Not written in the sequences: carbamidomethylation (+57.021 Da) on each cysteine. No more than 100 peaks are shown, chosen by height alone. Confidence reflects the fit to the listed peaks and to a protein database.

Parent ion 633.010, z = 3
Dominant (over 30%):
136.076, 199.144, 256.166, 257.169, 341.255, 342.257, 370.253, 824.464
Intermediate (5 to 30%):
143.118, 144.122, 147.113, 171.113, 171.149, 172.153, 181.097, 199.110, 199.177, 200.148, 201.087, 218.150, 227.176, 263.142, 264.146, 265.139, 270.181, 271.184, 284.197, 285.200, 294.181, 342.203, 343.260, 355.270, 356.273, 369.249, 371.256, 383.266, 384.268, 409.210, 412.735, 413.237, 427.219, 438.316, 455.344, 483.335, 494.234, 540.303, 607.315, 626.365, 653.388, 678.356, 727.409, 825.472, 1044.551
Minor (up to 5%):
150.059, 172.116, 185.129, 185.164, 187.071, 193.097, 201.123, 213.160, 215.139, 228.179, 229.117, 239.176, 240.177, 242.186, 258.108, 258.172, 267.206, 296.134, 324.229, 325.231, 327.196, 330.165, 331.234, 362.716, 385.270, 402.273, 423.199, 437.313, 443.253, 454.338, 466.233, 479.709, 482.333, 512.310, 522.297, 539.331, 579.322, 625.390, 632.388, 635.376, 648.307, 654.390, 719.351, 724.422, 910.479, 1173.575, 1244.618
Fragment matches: 136.076 [Imm-Y]; 147.113 [y1]; 171.113 [a2]; 172.116 [a2+i]; 181.097 [b2-H2O]; 199.110 [b2]; 201.123 [y2-NH3]; 218.150 [y2]; 256.166 [internal ALA]; 258.108 [internal AEG]; 284.197 [a3]; 294.181 [b3-H2O]; 296.134 [internal SHA]; 330.165 [internal TID]; 331.234 [y3]; 342.203 [internal IDL]; 402.273 [y4]; 409.210 [b4-H2O]; 412.735 [y8(2+)]; 413.237 [internal DLLA]; 423.199 [internal PTSH]; 427.219 [b4]; 443.253 [internal TIDL]; 494.234 [internal PTSHA]; 512.310 [a5]; 522.297 [b5-H2O]; 539.331 [y5]; 540.303 [b5]; 625.390 [a6]; 626.365 [y6]; 635.376 [b6-H2O]; 653.388 [b6]; 654.390 [b6+i]; 724.422 [b7]; 727.409 [y7]; 824.464 [y8]; 825.472 [y8+i]; 910.479 [b9]; 1044.551 [y10]; 1244.618 [y12]
Proposed sequence: PTIDLLAEGYPTSHALAK - confident, 99%
PTMs: none
Elemental formula: C86H137N21O27
Theoretical neutral mass: 1895.9993 Da
Matched intensity: 40%
Bonds covered: 15 of 17
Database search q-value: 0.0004
Protein: Gamma-glutamyltranspeptidase 1 (C53D5.5, Q9N5V4)
Residues: 225-242
Taxon: Caenorhabditis elegans
Observed mass: 1896.008 Da
Stretches of unproven order: P1-T2, I3-D4

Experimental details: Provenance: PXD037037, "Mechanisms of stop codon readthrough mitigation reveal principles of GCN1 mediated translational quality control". Species listed for the study: Caenorhabditis elegans and Homo sapiens. Cleaved with trypsin. The peptide ions were fragmented by HCD; the mass spectrometer was Q Exactive HF.